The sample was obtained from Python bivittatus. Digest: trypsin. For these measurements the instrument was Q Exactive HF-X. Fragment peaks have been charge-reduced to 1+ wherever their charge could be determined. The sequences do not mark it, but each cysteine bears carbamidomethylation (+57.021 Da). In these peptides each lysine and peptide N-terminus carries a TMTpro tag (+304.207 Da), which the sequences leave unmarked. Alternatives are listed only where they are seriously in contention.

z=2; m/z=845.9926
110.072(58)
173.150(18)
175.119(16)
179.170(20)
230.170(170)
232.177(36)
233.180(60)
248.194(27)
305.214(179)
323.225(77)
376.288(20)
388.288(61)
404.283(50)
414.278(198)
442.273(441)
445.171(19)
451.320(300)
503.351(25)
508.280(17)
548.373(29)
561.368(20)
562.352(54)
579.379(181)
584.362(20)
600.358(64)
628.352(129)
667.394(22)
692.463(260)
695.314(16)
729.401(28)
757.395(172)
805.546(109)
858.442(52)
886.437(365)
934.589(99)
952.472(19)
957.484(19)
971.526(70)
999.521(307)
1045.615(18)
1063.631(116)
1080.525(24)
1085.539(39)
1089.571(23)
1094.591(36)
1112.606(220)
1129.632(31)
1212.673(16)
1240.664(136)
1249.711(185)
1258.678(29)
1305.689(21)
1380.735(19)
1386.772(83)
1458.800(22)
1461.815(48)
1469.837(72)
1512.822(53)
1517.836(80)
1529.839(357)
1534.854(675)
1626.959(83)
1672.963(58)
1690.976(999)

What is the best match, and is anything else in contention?
HWEEILQK - very strong

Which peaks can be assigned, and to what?
- 451.320: y1
- 579.379: y2
- 692.463: y3
- 805.546: y4
- 934.589: y5
- 1063.631: y6
- 1249.711: y7
- 442.273: b1
- 628.352: b2
- 757.395: b3
- 886.437: b4
- 999.521: b5
- 1112.606: b6
- 1240.664: b7
- 561.368: y2-H2O
- 562.352: y2-NH3
- 1045.615: y6-H2O
- 1094.591: b6-H2O
- 414.278: a1
- 600.358: a2
- 729.401: a3
- 858.442: a4
- 971.526: a5
- 1212.673: a7
- 1690.976: precursor
- 445.171: int(WEE)
- 110.072: imm H
- 305.214: cleaved tag

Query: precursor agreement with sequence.
The theoretical value, m/z 845.9922, yields a relative error of +0.4 ppm.

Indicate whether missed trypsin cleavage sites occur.
Missed cleavages: none.